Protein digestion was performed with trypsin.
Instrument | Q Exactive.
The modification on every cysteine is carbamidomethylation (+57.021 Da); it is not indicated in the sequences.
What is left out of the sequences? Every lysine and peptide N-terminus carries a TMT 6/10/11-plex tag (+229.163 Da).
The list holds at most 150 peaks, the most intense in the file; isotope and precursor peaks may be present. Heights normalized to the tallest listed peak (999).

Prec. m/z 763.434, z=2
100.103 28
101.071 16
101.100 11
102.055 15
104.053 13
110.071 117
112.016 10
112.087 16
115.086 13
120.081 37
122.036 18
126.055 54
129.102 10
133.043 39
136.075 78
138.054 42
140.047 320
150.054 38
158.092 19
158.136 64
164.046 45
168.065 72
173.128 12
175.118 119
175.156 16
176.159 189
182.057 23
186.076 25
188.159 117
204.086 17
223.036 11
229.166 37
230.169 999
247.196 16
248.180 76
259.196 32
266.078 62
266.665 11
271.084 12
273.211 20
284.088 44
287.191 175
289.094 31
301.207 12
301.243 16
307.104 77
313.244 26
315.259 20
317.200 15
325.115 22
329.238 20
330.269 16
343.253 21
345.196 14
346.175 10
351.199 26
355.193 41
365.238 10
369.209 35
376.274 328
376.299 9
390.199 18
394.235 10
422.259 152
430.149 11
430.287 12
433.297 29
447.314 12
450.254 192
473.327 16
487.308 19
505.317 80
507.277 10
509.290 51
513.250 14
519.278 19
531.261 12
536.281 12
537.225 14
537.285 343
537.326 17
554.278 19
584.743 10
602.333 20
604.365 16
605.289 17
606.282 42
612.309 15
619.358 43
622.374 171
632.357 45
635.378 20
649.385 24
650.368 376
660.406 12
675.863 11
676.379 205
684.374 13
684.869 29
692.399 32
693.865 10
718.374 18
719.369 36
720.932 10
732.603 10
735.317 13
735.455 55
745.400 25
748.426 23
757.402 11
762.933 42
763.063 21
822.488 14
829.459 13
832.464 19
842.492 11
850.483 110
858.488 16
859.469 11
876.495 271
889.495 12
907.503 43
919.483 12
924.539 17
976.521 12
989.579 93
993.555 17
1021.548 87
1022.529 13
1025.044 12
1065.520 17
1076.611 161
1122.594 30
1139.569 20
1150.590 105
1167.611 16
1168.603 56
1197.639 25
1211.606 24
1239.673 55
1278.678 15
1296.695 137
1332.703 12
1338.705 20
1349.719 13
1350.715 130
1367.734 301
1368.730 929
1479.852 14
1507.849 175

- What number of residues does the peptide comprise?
  10 amino acid residues.

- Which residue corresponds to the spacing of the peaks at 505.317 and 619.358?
  A difference of 114.041 is observed; it matches asparagine (N), residue mass 114.043.

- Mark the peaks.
  230.17 [cleaved tag], 650.37 [b4], 537.29 [b3], 376.27 [y1], 876.50 [y6], 676.38 [y4], 450.25 [b2], 287.19 [b1], 622.37 [a4], 1076.61 [y8], 422.26 [a2], 850.48 [b6], 1150.59 [b9], 989.58 [y7], 1021.55 [b8], 505.32 [y2], 136.08 [immonium Y], 1239.67 [y9], 509.29 [a3], 632.36 [b4-H2O], 619.36 [y3], 907.50 [b7], 259.20 [a1], 1122.59 [a9], 745.40 [y5-H2O], 602.33 [y3-NH3], 519.28 [b3-H2O], 487.31 [y2-H2O], 993.56 [a8], 858.49 [y6-H2O], 102.06 [immonium E], 822.49 [a6], 889.50 [b7-H2O], 859.47 [y6-NH3]

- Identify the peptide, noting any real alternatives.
  GYSIISGNEK (very strong, 99%)

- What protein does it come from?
  Cadherin 1 (A0A4Y6A8A5), residues 169 to 178 (not unique: other genes encoding it, 1).

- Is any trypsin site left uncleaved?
  There are none.

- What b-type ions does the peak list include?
  b1, b2, b3, b4, b6, b7, b8 and b9.